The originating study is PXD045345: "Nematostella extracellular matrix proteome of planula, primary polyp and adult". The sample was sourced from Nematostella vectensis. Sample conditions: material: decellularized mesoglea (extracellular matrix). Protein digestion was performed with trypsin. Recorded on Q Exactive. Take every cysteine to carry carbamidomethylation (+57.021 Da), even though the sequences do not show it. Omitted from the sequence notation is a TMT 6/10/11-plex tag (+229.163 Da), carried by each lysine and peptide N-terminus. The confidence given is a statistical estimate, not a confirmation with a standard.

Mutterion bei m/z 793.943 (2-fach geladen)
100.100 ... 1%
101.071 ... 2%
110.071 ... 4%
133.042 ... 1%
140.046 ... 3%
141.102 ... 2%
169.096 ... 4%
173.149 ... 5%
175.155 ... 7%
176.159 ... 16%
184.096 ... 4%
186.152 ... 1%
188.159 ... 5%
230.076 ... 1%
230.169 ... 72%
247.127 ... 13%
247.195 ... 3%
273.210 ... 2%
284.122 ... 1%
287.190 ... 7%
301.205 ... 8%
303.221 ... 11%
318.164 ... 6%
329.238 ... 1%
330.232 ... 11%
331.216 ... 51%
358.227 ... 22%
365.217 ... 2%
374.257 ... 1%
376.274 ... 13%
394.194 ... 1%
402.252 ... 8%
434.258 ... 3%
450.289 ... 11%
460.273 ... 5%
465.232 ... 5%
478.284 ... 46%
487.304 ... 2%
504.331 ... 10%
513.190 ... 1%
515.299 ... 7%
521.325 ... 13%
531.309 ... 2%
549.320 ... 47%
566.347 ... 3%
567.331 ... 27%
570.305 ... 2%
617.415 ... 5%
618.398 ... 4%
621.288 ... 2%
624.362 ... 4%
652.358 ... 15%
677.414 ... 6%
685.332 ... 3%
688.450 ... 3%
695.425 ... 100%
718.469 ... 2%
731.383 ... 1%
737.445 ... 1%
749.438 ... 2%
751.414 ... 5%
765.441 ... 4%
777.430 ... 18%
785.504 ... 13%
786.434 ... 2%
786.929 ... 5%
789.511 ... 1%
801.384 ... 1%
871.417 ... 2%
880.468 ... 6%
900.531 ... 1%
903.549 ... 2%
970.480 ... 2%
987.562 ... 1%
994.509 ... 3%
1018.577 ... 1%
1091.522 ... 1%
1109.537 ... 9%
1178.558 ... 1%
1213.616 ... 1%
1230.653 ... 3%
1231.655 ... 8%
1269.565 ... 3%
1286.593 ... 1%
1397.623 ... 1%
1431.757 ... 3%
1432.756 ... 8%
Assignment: QPDDNAVIEK - 0.90
Mods: only the fixed ones
Share of listed intensity explained: 18%
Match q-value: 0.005
Order taken from the database: P2-D3, N5-V7, I8-E9
Peak assignments:
imm(Q): 101.071
whole tag: 230.169
a1: 330.232
b1: 358.227
y1: 376.274
y2-H2O: 487.304
b3: 570.305
y3: 618.398
b4: 685.332